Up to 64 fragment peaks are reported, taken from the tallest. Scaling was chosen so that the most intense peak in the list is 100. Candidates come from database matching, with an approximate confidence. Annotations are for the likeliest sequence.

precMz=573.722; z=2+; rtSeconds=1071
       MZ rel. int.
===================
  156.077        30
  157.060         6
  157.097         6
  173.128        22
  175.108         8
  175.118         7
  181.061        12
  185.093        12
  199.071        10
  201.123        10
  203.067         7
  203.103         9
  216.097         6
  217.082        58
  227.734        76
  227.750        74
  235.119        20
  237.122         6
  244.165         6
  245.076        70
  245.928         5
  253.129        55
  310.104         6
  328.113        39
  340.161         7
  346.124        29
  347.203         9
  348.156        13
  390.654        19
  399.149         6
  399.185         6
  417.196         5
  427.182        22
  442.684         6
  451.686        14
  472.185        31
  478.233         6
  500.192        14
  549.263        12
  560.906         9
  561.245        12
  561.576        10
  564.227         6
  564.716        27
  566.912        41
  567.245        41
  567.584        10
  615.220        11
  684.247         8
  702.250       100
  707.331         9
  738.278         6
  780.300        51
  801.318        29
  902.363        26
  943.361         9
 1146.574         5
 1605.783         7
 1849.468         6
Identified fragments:
m/z 156.077: y1
m/z 157.097: int SP-CO
m/z 173.128: int TV-CO
m/z 185.093: int SP
m/z 201.123: int TV
m/z 203.067: int SD
m/z 217.082: a2
m/z 235.119: y2-H2O
m/z 245.076: b2
m/z 253.129: y2
m/z 328.113: b3-H2O
m/z 340.161: y3
m/z 346.124: b3
m/z 417.196: int ETVS
m/z 427.182: b4-H2O
m/z 442.684: y8-H2O^2
m/z 451.686: y8^2
m/z 500.192: y4
m/z 564.716: parent-H2O^2
m/z 615.220: y5
m/z 702.250: y6
m/z 801.318: y7
m/z 902.363: y8
Match: DETVSDC(cam)SPH
P(correct): 0.99
Not ruled out: none
Mods: carbamidomethylation on C7; Elemental formula: C44H67N13O21S; Theoretical neutral mass: 1145.4295 Da; Bond coverage: 8 of 9; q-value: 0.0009; Observed mass: 1145.429 Da; Specificity: one end was not made by the enzyme; Residues the ladder does not order: D1-E2

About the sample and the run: The digesting enzyme was trypsin. Spectra were acquired by HCD fragmentation.